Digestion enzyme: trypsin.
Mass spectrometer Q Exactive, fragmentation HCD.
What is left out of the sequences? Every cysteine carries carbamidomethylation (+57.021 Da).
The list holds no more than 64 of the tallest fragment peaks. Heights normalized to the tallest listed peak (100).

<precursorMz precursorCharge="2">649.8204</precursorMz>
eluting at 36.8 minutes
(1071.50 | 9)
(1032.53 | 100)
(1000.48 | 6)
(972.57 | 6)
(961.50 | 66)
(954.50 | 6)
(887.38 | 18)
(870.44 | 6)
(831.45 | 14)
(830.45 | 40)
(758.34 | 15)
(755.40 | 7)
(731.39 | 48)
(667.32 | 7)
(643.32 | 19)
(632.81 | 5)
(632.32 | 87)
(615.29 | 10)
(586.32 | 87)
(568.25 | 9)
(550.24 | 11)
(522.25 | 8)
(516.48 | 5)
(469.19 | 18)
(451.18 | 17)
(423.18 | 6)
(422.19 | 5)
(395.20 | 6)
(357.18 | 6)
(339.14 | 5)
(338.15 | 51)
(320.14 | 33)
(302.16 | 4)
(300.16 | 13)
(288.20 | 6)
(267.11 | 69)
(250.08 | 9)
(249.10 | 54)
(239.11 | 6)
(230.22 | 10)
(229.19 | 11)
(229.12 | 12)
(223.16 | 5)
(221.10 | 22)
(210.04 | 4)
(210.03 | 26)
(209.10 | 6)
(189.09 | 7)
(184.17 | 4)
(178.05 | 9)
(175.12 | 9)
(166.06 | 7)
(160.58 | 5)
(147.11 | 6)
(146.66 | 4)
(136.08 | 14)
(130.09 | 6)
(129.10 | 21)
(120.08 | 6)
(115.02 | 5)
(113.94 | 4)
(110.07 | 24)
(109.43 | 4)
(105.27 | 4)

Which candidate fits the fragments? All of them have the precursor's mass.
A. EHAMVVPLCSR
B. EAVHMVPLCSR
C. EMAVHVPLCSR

Candidate A: EHAMVVPLCSR. The counts of b and y ions that match are 12 for A, 7 for B and 6 for C.

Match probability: 0.99
Annotated peaks:
mz,ion
175.12,y1
422.19,y3
632.32,y5
731.39,y6
830.45,y7
961.50,y8
1032.53,y9
267.11,b2
338.15,b3
469.19,b4
568.25,b5
667.32,b6
615.29,y5-NH3
249.10,b2-H2O
320.14,b3-H2O
451.18,b4-H2O
550.24,b5-H2O
239.11,a2
209.10,internal HA
110.07,H immonium